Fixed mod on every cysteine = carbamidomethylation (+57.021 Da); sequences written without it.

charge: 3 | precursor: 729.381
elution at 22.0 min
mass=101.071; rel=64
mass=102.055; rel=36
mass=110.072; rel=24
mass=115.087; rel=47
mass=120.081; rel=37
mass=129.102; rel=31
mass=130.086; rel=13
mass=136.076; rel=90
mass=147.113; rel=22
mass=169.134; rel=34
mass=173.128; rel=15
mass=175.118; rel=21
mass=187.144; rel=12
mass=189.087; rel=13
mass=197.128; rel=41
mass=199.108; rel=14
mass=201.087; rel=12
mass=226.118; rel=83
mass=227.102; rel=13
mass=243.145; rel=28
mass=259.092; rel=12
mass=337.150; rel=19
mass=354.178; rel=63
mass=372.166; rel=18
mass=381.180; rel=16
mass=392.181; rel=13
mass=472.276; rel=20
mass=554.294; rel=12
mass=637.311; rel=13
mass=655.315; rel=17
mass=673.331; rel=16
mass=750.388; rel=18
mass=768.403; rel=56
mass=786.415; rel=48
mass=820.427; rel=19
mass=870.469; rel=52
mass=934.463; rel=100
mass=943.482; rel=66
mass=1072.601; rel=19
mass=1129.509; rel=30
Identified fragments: 147.113 (y1), 381.180 (y3), 750.388 (y6), 934.463 (y8), 372.166 (b3), 673.331 (b6), 786.415 (b7), 129.102 (y1-H2O), 130.086 (y1-NH3), 870.469 (y8-CH4SO), 655.315 (b6-H2O), 768.403 (b7-H2O), 354.178 (PQQ internal), 554.294 (PSQQL internal), 101.071 (imm(Q)), 110.072 (imm(H)), 120.081 (imm(F))
Hits:
- FSHLTSLPQQLPSQQLM[Oxidation]SK	0.90
PTMs: oxidation on M17
Theoretical neutral mass: 2185.1201 Da
Share of listed intensity explained: 48%
Bond coverage: 7 of 18
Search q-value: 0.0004
Protein: La-related protein 1 (LARP1, Q6PKG0)
Location: 579-597
Species: Homo sapiens
Precursor neutral mass: 2185.121 Da

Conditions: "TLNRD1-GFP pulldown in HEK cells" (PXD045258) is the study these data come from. Derived from Homo sapiens. Sample details: strain: HEK293T; material: cell lysate; genotype: transient expression of GFP-TLNRD1; treatment: GFP-TLNRD1 bait; medium: DMEM with 10% fetal bovine serum; extract: GFP-Trap pulldown. Enzyme: trypsin. Instrument: Orbitrap Fusion Lumos; fragmentation: HCD.